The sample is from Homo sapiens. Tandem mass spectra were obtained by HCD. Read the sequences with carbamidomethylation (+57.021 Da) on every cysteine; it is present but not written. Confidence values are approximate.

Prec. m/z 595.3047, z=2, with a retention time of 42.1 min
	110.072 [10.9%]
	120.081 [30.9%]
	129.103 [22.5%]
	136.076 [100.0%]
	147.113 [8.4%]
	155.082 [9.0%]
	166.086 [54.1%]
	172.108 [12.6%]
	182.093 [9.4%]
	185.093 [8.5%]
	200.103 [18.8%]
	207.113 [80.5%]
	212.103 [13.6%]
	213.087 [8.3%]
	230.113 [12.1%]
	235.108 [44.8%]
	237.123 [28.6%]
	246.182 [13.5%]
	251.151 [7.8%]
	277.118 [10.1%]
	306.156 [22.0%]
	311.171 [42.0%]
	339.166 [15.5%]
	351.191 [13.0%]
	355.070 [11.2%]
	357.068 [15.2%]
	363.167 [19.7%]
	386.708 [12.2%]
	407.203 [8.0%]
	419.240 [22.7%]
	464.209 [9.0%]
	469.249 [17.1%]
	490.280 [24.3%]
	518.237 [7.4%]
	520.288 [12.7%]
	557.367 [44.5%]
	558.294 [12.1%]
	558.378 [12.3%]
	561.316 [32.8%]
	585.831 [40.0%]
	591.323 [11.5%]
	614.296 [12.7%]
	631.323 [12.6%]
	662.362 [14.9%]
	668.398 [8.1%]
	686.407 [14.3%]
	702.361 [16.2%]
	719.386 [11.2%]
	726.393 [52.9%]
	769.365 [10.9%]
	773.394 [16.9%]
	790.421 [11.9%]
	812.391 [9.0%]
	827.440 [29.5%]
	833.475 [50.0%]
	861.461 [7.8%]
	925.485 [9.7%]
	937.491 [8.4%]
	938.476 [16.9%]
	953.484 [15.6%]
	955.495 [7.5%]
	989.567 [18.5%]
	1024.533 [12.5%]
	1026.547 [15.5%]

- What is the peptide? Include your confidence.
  {"YAQTPAHIAAF": "99%"}

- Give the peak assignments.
  immonium H 110.07, immonium F 120.08, immonium Y 136.08, y1 166.09, internal-AQ-CO 172.11, internal-AQ 200.10, a2 207.11, internal-QT-H2O 212.10, internal-QT 230.11, b2 235.11, y2 237.12, internal-HI 251.15, internal-PAH 306.16, b3 363.17, internal-TPAH 407.20, internal-PAHI 419.24, b4 464.21, y9-H2O 2+ 469.25, internal-PAHIA 490.28, internal-PAHIAA 561.32, b6-H2O 614.30, y7 726.39, b7 769.37, y8 827.44, a9 925.49, y9-H2O 937.49, y9-NH3 938.48, b9 953.48, y9 955.50, b10 1024.53, y10 1026.55

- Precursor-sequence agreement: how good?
  With a calculated m/z of 595.3037, the error comes to +1.8 ppm.

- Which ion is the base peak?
  Ion immonium Y is the peak at m/z 136.076: the immonium ion of tyrosine.